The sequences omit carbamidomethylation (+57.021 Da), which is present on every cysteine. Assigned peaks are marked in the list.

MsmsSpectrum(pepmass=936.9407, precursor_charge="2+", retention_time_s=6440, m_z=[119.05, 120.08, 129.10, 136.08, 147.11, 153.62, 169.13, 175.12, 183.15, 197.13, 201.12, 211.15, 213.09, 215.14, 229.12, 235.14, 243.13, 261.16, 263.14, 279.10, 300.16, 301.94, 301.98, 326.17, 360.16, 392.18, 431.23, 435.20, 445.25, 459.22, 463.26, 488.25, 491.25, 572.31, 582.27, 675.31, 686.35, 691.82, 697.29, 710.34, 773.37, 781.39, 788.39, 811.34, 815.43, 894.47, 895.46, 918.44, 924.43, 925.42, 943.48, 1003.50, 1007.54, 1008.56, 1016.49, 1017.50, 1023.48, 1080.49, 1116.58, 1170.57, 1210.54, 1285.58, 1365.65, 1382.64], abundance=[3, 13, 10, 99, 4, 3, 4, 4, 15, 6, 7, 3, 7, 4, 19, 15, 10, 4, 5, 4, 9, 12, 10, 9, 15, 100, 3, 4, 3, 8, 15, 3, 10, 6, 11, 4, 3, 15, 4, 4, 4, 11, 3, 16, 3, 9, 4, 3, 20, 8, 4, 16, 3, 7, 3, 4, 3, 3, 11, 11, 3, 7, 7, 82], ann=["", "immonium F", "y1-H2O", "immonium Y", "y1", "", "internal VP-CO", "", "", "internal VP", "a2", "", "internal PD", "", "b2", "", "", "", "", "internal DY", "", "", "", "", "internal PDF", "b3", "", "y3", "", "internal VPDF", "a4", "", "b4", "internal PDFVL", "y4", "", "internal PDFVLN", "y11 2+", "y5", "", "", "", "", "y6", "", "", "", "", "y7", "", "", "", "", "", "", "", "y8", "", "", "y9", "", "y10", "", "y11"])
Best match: LDYVPDFVLNDFCQK
Certainty: probable, 90%
PTMs: only the fixed ones; Formula: C86H125N19O26S; Explained intensity: 69%; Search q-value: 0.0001

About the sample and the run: Sample from Arabidopsis thaliana. Conditions of this sample: strain: Columbia-0; genotype: wild type. Enzyme: trypsin. MS instrument: Q Exactive HF | fragmentation: HCD.